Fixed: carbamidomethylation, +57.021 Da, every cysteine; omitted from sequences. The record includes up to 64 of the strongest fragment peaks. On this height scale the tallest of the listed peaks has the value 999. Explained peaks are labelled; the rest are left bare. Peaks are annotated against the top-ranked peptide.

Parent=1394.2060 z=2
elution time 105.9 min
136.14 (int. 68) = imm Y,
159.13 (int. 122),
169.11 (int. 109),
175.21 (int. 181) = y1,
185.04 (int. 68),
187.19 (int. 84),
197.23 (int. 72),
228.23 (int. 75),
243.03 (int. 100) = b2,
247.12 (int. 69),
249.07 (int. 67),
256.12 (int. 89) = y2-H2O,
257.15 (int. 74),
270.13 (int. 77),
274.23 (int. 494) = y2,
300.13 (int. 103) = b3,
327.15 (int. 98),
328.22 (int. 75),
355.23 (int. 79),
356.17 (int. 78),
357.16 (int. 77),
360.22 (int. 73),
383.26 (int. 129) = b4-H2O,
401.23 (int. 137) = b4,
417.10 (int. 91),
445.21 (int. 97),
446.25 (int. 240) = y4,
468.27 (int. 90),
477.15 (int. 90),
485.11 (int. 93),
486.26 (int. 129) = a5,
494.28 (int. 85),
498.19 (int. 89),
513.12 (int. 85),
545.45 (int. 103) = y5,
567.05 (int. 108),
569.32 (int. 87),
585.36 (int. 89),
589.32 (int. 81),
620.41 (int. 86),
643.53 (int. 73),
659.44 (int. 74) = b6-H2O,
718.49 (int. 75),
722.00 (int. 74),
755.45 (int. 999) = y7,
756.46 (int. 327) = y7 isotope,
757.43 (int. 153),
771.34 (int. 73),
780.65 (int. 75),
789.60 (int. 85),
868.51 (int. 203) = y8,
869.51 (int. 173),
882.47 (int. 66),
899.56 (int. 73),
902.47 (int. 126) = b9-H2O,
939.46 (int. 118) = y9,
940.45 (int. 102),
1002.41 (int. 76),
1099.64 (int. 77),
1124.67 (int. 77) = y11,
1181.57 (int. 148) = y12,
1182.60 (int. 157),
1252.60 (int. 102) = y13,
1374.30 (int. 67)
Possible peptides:
1. LEGTIYTAAEEIEDAGGQALPIVGDVR	99%
Molecular formula: C121H195N31O44
Theoretical neutral mass: 2786.3974 Da
Precursor error: +0.0 ppm
Precursor neutral mass: 2786.397 Da

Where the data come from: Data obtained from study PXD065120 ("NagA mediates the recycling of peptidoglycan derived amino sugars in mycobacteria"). Organism of origin: Mycolicibacterium smegmatis. Sample details: material: whole cells; medium: Middlebrook 7H9; time: mid-exponential phase (OD600 0.8); genotype: nagA deletion mutant. Protease for the digest: trypsin. Which instrument? Orbitrap Fusion. Fragments were measured at unit resolution, so match them within 0.5 m/z.